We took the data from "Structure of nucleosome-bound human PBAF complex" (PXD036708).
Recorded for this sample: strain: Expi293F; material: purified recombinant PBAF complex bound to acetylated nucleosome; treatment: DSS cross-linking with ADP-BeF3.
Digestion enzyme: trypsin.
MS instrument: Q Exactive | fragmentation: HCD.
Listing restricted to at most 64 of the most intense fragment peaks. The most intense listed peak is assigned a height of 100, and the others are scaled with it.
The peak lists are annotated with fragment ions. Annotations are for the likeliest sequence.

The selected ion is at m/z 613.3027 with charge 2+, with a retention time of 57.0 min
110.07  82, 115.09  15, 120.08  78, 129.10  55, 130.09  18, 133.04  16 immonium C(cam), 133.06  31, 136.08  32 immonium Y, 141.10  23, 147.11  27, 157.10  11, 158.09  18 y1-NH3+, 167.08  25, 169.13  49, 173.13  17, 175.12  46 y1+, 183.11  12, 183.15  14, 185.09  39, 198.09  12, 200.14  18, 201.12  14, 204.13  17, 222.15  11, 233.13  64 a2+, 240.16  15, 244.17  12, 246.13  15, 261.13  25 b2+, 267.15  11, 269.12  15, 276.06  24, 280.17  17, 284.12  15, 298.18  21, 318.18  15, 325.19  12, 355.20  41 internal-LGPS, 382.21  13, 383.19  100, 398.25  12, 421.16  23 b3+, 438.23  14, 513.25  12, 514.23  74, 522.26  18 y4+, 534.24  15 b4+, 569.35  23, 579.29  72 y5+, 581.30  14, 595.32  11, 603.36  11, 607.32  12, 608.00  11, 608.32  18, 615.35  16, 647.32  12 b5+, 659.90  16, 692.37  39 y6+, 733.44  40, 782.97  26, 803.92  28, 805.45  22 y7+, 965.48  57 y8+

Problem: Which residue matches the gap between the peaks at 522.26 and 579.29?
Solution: The gap equals 57.03 and corresponds to glycine (G), which has a residue mass of 57.02.

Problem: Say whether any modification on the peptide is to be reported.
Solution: Yes, record oxidation on M1 and carbamidomethylation on C3.

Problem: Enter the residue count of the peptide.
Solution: A total of 10 residues.

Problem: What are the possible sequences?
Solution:
* M[Oxidation]IC[Carbamidomethyl]LLGPSYR, probability 99%

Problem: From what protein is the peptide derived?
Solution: Bromodomain-containing protein 7 (BRD7, Q9NPI1), residues 572 to 581.